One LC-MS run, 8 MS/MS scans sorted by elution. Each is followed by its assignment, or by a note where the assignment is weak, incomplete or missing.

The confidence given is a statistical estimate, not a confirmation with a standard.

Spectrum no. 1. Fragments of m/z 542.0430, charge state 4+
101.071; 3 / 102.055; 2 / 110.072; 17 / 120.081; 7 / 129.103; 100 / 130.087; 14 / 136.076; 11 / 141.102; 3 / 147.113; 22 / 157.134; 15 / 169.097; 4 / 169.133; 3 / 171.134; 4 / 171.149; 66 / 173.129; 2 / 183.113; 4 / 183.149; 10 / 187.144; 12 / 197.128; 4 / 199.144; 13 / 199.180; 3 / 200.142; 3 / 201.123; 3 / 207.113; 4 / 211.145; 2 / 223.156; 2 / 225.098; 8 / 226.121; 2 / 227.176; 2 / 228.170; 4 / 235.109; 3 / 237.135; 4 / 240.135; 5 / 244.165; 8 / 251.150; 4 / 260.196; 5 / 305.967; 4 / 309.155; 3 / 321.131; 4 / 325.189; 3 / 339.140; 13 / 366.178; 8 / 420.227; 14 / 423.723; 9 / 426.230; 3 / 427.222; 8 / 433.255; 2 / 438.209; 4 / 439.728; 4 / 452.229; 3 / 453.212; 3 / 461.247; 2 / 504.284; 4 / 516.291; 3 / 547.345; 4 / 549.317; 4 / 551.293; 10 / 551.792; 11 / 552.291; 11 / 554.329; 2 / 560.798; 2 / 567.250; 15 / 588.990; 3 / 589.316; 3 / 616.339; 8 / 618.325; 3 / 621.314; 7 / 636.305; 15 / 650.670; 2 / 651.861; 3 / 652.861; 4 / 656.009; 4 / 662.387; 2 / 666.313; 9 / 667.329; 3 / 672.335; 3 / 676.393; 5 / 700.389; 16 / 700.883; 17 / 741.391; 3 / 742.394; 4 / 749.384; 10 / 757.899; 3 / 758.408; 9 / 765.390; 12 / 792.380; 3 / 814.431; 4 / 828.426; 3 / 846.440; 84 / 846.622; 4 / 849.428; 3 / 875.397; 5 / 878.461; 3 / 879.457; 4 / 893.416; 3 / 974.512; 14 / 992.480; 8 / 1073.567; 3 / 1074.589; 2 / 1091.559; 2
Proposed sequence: VVNSHIDPAGTVKPLTDC(cam)LK as its M+1 isotope
How sure: 99%
Matched intensity: 65%
Cleavages seen: 14 of 19
Labelled peaks: 110.072 (imm. H); 129.103 (y1-H2O+); 130.087 (y1-NH3+); 141.102 (internal PA-CO); 147.113 (y1+); 169.097 (internal PA); 171.149 (a2+); 173.129 (internal TV-CO); 183.113 (internal TV-H2O); 183.149 (internal PL-CO); 199.144 (b2+); 201.123 (internal TV); 211.145 (internal PL); 223.156 (internal HI-CO); 225.098 (internal SH); 226.121 (internal PAG); 228.170 (internal VK); 251.150 (internal HI); 260.196 (y2+); 321.131 (internal NSH-H2O); 339.140 (internal NSH); 366.178 (internal HID); 420.227 (y3+); 423.723 (y7++); 427.222 (internal PLTD); 438.209 (internal VNSH); 452.229 (internal NSHI); 453.212 (internal SHID); 554.329 (internal PAGTVK); 588.990 (y16+++); 616.339 (y11++); 636.305 (y5+); 651.861 (y12++); 656.009 (y18+++); 700.389 (y13++); 749.384 (y6+); 757.899 (y14++); 765.390 (b7+); 814.431 (y15++); 828.426 (y7-H2O+); 846.440 (y7+); 974.512 (y18-H2O++); 1091.559 (b11+)

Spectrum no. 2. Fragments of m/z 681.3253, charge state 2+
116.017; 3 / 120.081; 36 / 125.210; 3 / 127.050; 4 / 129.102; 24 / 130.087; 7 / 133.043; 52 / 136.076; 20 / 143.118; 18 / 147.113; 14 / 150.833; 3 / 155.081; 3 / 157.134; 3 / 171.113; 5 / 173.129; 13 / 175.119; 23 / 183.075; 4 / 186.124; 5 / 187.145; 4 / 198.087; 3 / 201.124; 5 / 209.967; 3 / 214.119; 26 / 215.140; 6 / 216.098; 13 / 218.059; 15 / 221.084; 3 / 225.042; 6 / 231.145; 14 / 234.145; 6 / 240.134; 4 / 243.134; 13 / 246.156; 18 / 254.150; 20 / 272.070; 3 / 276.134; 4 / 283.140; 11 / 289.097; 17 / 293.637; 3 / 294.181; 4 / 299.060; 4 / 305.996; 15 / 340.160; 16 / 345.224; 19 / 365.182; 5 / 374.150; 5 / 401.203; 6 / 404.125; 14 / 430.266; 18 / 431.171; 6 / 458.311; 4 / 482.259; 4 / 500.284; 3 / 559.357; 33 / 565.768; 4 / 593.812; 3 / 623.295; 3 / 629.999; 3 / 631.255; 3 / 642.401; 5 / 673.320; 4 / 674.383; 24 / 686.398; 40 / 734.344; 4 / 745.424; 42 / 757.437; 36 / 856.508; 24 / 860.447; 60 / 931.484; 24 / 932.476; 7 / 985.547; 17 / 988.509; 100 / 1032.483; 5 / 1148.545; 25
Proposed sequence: (carb)-GIC(cam)GADADTIVAR
How sure: 85%
Precursor mass error: -3.3 ppm
Matched intensity: 54%
Cleavages seen: 11 of 12
Labelled peaks: 133.043 (imm. C(cam)); 143.118 (internal VA-CO); 171.113 (internal VA); 175.119 (y1+); 186.124 (a2+); 187.145 (internal TI-CO); 214.119 (b2+); 215.140 (internal TI); 218.059 (internal C(cam)G); 246.156 (y2+); 289.097 (internal C(cam)GA); 345.224 (y3+); 374.150 (b3+); 401.203 (internal ADTI); 404.125 (internal C(cam)GAD); 431.171 (b4+); 458.311 (y4+); 559.357 (y5+); 565.768 (y11-H2O++); 674.383 (y6+); 745.424 (y7+); 860.447 (y8+); 931.484 (y9+); 988.509 (y10+); 1148.545 (y11+)

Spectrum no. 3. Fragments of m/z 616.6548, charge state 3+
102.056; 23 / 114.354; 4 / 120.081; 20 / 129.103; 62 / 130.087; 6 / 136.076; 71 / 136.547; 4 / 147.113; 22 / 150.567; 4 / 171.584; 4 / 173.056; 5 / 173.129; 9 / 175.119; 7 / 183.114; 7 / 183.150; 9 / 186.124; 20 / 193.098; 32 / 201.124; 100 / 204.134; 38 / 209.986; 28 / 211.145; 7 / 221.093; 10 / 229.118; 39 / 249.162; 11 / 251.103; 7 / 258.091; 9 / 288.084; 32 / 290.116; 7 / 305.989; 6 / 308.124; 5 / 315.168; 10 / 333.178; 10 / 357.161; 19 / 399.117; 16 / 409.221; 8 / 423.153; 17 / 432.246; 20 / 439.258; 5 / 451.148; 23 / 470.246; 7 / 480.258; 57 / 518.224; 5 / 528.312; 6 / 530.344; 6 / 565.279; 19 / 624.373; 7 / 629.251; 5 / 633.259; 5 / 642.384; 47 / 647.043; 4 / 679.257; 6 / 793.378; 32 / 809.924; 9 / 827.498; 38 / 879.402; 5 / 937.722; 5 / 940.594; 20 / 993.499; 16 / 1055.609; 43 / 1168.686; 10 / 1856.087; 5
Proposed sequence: VEN(deam)GDYIDIGKPIVEGK as its M+1 isotope
How sure: 90%
Matched intensity: 63%
Cleavages seen: 10 of 16
Labelled peaks: 102.056 (imm. E); 129.103 (y1-H2O+); 130.087 (y1-NH3+); 136.076 (imm. Y); 147.113 (y1+); 173.056 (internal N(deam)G); 183.150 (internal PI-CO); 186.124 (y2-H2O+); 201.124 (a2+); 204.134 (y2+); 211.145 (internal PI); 229.118 (b2+); 288.084 (internal N(deam)GD); 315.168 (y3-H2O+); 333.178 (y3+); 432.246 (y4+); 439.258 (internal PIVE); 451.148 (internal N(deam)GDY); 528.312 (y10++); 624.373 (y6-H2O+); 642.384 (y6+); 679.257 (b6+); 809.924 (y15++); 827.498 (y8+); 940.594 (y9+); 1055.609 (y10+); 1168.686 (y11+)

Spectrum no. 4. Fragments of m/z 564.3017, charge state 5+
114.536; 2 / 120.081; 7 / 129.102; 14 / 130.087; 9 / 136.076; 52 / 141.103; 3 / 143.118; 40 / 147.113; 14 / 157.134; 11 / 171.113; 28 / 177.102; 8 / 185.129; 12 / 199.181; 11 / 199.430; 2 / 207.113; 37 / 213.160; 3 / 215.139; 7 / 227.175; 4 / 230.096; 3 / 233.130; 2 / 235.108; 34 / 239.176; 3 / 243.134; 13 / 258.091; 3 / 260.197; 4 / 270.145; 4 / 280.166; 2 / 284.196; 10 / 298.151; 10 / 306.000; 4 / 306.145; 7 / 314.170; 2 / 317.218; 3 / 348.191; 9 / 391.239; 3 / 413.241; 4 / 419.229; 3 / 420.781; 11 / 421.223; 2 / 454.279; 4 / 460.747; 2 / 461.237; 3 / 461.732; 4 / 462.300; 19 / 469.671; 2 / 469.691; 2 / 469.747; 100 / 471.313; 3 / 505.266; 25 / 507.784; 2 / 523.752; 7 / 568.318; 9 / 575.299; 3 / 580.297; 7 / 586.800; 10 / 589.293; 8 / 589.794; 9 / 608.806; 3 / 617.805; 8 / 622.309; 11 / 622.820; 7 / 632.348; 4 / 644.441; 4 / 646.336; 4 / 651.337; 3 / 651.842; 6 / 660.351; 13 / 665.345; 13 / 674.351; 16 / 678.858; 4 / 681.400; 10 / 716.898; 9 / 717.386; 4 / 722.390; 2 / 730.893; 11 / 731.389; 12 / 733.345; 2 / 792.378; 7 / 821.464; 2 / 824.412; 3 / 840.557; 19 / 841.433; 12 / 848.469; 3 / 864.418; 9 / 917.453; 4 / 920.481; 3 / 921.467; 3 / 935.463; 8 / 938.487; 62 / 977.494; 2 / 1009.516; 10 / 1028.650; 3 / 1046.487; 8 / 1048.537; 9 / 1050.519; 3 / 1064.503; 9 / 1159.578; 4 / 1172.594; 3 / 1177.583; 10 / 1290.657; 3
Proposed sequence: AVLEAEKHDGPSLIIAYAPC(cam)INHGLK as its M+1 isotope
How sure: 50%
Next best: AVIEAEKHDGPSLIIAYAPC(cam)INHGLK as its M+1 isotope (50%)
Leucine and isoleucine cannot be told apart here.
Labelled peaks (top candidate): 129.102 (y1-H2O+); 130.087 (y1-NH3+); 136.076 (imm. Y); 143.118 (a2+); 147.113 (y1+); 157.134 (internal IA-CO); 171.113 (b2+); 185.129 (internal IA); 199.181 (internal LI-CO); 207.113 (internal AY-CO); 213.160 (internal VL); 215.139 (internal LE-CO); 227.175 (internal LI); 230.096 (internal PC(cam)-CO); 235.108 (internal AY); 243.134 (internal LE); 258.091 (internal PC(cam)); 260.197 (y2+); 284.196 (b3+); 306.145 (internal AYA); 314.170 (internal LEA); 317.218 (y3+); 348.191 (internal IAY); 413.241 (b4+); 419.229 (internal IAYA); 421.223 (y7++); 454.279 (y4+); 461.237 (y8-NH3++); 469.747 (y8++); 505.266 (y9++); 568.318 (y5+); 586.800 (y10++); 608.806 (b12-H2O++); 617.805 (b12++); 622.309 (y11++); 665.345 (b13-H2O++); 674.351 (b13++); 678.858 (y12++); 681.400 (y6+); 730.893 (b14++); 731.389 (b14++ isotope); 824.412 (y7-NH3+); 841.433 (y7+); 921.467 (y8-NH3+); 938.487 (y8+); 1009.516 (y9+); 1050.519 (b10+); 1172.594 (y10+)

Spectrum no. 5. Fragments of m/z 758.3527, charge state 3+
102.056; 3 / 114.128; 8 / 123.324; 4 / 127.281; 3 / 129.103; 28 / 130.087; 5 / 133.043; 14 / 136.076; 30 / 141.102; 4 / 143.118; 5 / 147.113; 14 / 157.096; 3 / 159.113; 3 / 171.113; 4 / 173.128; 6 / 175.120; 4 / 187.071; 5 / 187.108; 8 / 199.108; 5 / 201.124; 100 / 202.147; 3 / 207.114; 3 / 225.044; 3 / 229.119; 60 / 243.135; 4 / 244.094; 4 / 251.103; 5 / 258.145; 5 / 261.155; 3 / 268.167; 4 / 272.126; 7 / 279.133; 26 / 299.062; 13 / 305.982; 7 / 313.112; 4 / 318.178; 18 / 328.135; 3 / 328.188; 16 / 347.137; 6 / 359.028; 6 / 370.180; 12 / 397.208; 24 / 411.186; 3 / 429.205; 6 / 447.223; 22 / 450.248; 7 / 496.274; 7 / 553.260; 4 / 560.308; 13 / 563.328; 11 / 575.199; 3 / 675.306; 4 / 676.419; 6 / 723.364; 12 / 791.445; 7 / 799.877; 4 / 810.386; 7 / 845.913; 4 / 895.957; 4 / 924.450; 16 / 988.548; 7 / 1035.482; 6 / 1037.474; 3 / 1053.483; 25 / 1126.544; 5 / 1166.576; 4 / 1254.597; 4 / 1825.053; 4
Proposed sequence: DIVSVC(cam)PTM(ox)SIENSYIEGNK as its M+1 isotope
How sure: 99%
Matched intensity: 70%
Cleavages seen: 13 of 19
Labelled peaks: 102.056 (imm. E); 129.103 (y1-H2O+); 130.087 (y1-NH3+); 133.043 (imm. C(cam)); 136.076 (imm. Y); 147.113 (y1+); 159.113 (internal VS-CO); 171.113 (internal PT-CO); 187.071 (internal EG); 187.108 (internal VS); 199.108 (internal PT); 201.124 (a2+); 229.119 (b2+); 243.135 (internal IE); 244.094 (internal EN); 251.103 (internal SY); 261.155 (y2+); 318.178 (y3+); 328.188 (b3+); 347.137 (internal SVC(cam)); 397.208 (b4-H2O+); 429.205 (y4-H2O+); 447.223 (y4+); 496.274 (b5-H2O+); 560.308 (y5+); 675.306 (internal PTM(ox)SIE); 723.364 (y6+); 799.877 (y14++); 810.386 (y7+); 924.450 (y8+); 1035.482 (y9-H2O+); 1053.483 (y9+); 1166.576 (y10+)

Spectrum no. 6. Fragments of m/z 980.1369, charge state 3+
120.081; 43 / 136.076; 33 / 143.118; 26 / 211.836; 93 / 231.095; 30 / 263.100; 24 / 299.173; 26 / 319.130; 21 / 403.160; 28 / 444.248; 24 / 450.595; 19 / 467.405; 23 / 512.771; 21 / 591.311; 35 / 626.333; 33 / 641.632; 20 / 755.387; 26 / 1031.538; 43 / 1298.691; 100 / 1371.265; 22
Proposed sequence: FDSAVLEEGM(ox)VTTNEPGIYIEGSHGIR as its M+1 isotope
How sure: 60%
Labelled peaks: 120.081 (imm. F); 136.076 (imm. Y); 263.100 (b2+); 403.160 (b4-H2O+); 626.333 (y6+); 755.387 (y7+); 1031.538 (y9+); 1298.691 (y12+)

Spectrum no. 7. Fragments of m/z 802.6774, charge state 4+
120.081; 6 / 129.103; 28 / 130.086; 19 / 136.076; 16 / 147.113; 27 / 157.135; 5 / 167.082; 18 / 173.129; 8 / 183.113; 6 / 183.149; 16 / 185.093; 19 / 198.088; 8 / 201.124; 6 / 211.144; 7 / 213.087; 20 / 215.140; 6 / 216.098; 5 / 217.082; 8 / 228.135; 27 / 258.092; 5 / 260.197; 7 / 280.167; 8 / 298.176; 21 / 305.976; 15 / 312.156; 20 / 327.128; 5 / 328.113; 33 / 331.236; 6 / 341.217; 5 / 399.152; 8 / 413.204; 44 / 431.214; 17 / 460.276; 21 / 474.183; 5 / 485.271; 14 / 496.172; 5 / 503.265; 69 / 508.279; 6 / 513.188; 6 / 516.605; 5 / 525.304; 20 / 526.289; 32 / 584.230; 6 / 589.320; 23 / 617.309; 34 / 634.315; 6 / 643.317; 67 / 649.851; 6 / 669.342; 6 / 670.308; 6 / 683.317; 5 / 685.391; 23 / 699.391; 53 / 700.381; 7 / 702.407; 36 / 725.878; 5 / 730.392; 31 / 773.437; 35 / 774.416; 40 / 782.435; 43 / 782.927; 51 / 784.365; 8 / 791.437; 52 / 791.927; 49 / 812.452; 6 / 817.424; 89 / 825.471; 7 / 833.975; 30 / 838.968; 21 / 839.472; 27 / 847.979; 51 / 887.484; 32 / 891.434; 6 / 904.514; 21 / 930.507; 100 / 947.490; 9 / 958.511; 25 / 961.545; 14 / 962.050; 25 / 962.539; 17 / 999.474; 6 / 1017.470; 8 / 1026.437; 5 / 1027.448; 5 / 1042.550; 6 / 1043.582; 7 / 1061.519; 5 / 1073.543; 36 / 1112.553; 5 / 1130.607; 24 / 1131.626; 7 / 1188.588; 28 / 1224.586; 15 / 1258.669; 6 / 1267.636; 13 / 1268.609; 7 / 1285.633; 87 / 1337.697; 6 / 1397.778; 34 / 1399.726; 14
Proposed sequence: INKETGTLIRDGVPSILNPDDANALEEALK as its M+1 isotope
How sure: 98%
Matched intensity: 56%
Cleavages seen: 19 of 29
Labelled peaks: 129.103 (y1-H2O+); 130.086 (y1-NH3+); 147.113 (y1+); 167.082 (internal PS-H2O); 173.129 (internal SI-CO); 183.113 (internal SI-H2O); 185.093 (internal PS); 201.124 (internal SI); 213.087 (internal PD); 215.140 (internal TL); 228.135 (b2+); 260.197 (y2+); 280.167 (internal PSI-H2O); 298.176 (internal PSI); 327.128 (internal NPD); 328.113 (internal PDD); 331.236 (y3+); 341.217 (internal ILN); 399.152 (internal PDDA); 460.276 (y4+); 485.271 (b4+); 525.304 (internal PSILN); 584.230 (internal PDDANA); 589.320 (y5+); 634.315 (y12-H2O++); 643.317 (y12++); 649.851 (b12++); 699.391 (b13++); 702.407 (y6+); 773.437 (y7+); 782.435 (b15-H2O++); 782.927 (b15-NH3++); 791.437 (b15++); 838.968 (b16-H2O++); 839.472 (b8-H2O+); 847.979 (b16++); 887.484 (y8+); 904.514 (b17++); 958.511 (y9+); 961.545 (b18++); 962.050 (b18++ isotope); 1073.543 (y10+); 1188.588 (y11+); 1267.636 (y12-H2O+); 1268.609 (y12-NH3+); 1285.633 (y12+); 1397.778 (b13+)

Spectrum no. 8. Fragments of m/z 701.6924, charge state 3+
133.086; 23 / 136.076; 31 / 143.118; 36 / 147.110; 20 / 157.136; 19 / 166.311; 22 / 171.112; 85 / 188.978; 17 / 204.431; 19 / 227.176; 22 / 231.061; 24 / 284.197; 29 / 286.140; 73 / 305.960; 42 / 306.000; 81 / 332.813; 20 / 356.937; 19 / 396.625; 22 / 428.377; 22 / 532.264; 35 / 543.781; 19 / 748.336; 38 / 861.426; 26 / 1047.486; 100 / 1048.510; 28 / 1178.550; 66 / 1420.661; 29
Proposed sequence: VAILGDILEMGEISEYGHR as its M+1 isotope
How sure: 90%
Matched intensity: 52%
Cleavages seen: 7 of 18
Labelled peaks: 136.076 (imm. Y); 143.118 (a2+); 171.112 (b2+); 227.176 (internal IL); 284.197 (b3+); 286.140 (internal LGD); 532.264 (y4+); 748.336 (y6+); 861.426 (y7+); 1047.486 (y9+); 1420.661 (y12+)

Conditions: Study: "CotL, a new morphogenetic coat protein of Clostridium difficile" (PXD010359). The specimen is from Clostridioides difficile 630. Sample conditions: strain: 630; material: spores; extract: total spore proteins, urea 8 M. For digestion, trypsin was used. Tandem mass spectra were obtained on Q Exactive HF by means of HCD fragmentation.